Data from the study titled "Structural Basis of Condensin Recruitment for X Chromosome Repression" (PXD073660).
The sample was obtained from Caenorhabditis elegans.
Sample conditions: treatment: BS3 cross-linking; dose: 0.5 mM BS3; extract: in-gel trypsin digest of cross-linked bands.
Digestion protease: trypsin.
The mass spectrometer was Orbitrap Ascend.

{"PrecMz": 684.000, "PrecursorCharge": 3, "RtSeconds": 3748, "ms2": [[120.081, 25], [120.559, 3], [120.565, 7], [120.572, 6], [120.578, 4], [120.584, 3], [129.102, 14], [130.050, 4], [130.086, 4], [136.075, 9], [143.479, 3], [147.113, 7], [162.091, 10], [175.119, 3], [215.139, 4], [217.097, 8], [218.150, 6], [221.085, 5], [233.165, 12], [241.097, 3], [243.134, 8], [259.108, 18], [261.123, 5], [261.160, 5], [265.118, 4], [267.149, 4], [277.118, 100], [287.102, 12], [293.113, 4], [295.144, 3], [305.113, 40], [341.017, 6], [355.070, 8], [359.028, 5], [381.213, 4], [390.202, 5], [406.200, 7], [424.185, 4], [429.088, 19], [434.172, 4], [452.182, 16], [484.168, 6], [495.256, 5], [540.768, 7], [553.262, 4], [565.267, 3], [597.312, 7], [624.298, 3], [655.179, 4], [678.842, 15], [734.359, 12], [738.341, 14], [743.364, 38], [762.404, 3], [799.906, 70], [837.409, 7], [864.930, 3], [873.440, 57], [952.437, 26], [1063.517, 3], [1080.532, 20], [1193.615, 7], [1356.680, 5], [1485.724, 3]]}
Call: (ac)-DFFIEYLKDVNENYAK
Match confidence: possible
Explained peaks: a2 277.118 | y13²⁺ 799.906 | y14²⁺ 873.440 | b2 305.113 | y12²⁺ 743.364 | y8 952.437 | immonium F 120.081 | y9 1080.532 | b3 452.182 | y11²⁺ 678.842 | y1-H2O 129.102 | y6 738.341 | b2-H2O 287.102 | int(FI-CO) 233.165 | y12-H2O²⁺ 734.359 | immonium Y 136.075 | int(IE) 243.134 | y10²⁺ 597.312 | int(IEY) 406.200 | y9²⁺ 540.768 | y7 837.409 | y1 147.113 | y10 1193.615 | y2 218.150 | int(FI) 261.160 | y11 1356.680 | int(FIE) 390.202 | y4 495.256 | int(FF-CO) 267.149 | int(FIEY) 553.262 | y1-NH3 130.086 | int(IE-CO) 215.139 | b3-H2O 434.172 | int(EY-CO) 265.118 | y3 381.213 | a1 130.050 | int(EY) 293.113 | a3 424.185 | y5 624.298 | b4 565.267 | y14-NH3²⁺ 864.930 | y12 1485.724 | int(FF) 295.144